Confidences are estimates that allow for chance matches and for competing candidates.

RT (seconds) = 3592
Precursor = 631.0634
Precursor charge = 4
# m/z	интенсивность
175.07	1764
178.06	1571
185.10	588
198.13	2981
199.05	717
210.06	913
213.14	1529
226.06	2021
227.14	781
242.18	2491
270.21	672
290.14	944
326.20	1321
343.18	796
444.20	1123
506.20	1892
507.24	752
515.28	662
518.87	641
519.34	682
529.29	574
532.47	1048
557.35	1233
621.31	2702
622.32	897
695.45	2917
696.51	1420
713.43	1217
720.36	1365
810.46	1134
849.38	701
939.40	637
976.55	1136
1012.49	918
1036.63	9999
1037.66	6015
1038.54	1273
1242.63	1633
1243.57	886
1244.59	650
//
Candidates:
1. [Carbamidomethyl]-VLKEDALPDLKTEYEVDSEDR (0.65)
Precursor neutral mass: 2520.224 Da
Peak identities: 175.07 (y1); 290.14 (y2); 210.06 (y3++); 506.20 (y4); 621.31 (y5); 720.36 (y6); 849.38 (y7); 1012.49 (y8); 1242.63 (y10); 270.21 (b2); 713.43 (b6); 695.45 (b6-H2O); 242.18 (a2); 507.24 (y4 iso1); 622.32 (y5 iso1); 696.51 (b6-H2O iso1); 1243.57 (y10 iso1)

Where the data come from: The protein sample was treated with trypsin for digestion. Ion dissociation was performed by HCD. Expect fragment mass errors of up to 0.5 m/z.